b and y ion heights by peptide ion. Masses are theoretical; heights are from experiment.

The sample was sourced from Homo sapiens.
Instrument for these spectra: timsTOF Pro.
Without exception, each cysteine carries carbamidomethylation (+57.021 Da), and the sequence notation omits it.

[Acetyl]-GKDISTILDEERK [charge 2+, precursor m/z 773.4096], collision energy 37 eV
343.161=100 "b3"
789.410=78 "y6"
456.245=75 "b4"
1003.542=59 "y8"
432.257=49 "y3"
561.299=18 "y4"
676.326=14 "y5"
1203.658=14 "y10"
870.493=13 "b8"
902.494=13 "y7"
1090.574=12 "y9"

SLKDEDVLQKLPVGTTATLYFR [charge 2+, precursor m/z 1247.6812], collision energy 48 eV
1338.742=100 "y12"
770.420=91 "y6"
1029.536=57 "y9"
1225.658=57 "y11"
1156.621=47 "b10"
573.288=21 "b5"
688.315=19 "b6"
1269.705=19 "b11"

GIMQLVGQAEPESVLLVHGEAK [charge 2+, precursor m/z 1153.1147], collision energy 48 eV
543.296=100 "b5"
827.444=69 "b8"
430.212=65 "b4"
898.482=64 "b9"
640.341=57 "y6"
753.425=53 "y7"
1052.610=49 "y10"
541.273=46 "y5"
699.386=44 "b7"
642.364=36 "b6"
866.509=36 "y8"
965.578=36 "y9"
1278.705=36 "y12"
1027.524=32 "b10"
1407.748=28 "y13"
404.214=15 "y4"

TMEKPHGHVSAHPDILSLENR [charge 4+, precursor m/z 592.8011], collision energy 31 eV
731.405=100 "y6"
588.285=95 "b11^2+"
891.456=78 "y16^2+"
618.321=77 "y5"
528.788=72 "y9^2+"
362.138=59 "b3"
819.396=50 "b15^2+"
939.982=37 "y17^2+"
822.926=35 "y15^2+"
418.204=33 "y3"
289.162=31 "y2"
597.317=28 "y10^2+"
676.352=28 "y12^2+"
959.516=26 "y8"
781.366=17 "b7"
1056.568=15 "y9"
1175.563=15 "b11"
844.489=13 "y7"

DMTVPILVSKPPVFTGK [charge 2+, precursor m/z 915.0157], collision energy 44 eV
348.122=100 "b3"
305.182=89 "y3"
770.412=83 "b7"
960.551=73 "y9"
745.424=37 "y7"
452.250=34 "y4"
247.075=31 "b2"
447.191=31 "b4"
648.372=30 "y6"
1382.841=17 "y13"